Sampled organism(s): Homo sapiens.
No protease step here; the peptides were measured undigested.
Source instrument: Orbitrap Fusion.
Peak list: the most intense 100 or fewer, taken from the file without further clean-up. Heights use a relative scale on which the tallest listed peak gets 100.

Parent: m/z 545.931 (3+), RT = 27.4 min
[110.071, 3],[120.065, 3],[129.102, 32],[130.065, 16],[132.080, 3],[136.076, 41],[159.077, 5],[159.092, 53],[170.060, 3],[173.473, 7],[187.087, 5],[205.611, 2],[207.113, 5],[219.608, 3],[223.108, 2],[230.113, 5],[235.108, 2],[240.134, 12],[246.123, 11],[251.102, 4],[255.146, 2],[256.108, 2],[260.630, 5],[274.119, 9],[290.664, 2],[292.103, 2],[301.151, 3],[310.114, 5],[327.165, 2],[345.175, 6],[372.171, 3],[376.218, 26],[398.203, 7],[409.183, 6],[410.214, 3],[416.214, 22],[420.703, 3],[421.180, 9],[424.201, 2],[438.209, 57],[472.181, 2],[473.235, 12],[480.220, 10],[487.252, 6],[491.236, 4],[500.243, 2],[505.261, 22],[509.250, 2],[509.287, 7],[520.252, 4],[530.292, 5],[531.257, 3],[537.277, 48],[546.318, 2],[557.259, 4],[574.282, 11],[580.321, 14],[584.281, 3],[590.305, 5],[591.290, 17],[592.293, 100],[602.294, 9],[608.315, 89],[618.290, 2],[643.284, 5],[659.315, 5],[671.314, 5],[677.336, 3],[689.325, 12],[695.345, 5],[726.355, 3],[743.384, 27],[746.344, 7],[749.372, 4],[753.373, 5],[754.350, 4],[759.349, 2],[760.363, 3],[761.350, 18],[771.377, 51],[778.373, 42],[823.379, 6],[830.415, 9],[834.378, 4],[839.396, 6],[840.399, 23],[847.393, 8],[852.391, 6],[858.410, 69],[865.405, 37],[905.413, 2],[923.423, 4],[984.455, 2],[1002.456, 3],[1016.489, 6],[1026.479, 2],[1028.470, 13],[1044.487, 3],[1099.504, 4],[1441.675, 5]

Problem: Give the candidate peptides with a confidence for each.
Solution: KGDHVAYSWSEKAGT (99%)

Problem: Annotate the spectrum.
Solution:
y1: 120.065
y4: 376.218
y5: 505.261
y6: 592.293
y7: 778.373
y8: 865.405
y9: 1028.470
y10: 1099.504
y14^2+: 754.350
b3: 301.151
b4: 438.209
b4^2+: 219.608
b5: 537.277
b6: 608.315
b7: 771.377
b8: 858.410
b9: 1044.487
y2-H2O: 159.077
y3-H2O: 230.113
y5-H2O: 487.252
y6-H2O: 574.282
y7-H2O: 760.363
y7-NH3: 761.350
y8-H2O: 847.393
y8-H2O^2+: 424.201
y12-H2O^2+: 659.315
b4-NH3: 421.180
b5-NH3: 520.252
b5-NH3^2+: 260.630
b6-H2O: 590.305
b6-NH3: 591.290
b7-H2O: 753.373
b8-H2O: 840.399
b8-H2O^2+: 420.703
b9-H2O: 1026.479
b10-H2O^2+: 557.259
b13-H2O: 1441.675
a4: 410.214
a6: 580.321
a7: 743.384
a8: 830.415
a9: 1016.489
internal AY-CO: 207.113
internal YS-CO: 223.108
internal AY: 235.108
internal SW-CO: 246.123
internal YS: 251.102
internal SW-H2O: 256.108
internal SW: 274.119
internal GDH: 310.114
internal SEK-H2O: 327.165
internal SEK: 345.175
internal GDHV: 409.183
internal SEKA: 416.214
internal WSEK: 531.257
imm H: 110.071
imm Y: 136.076
imm W: 159.092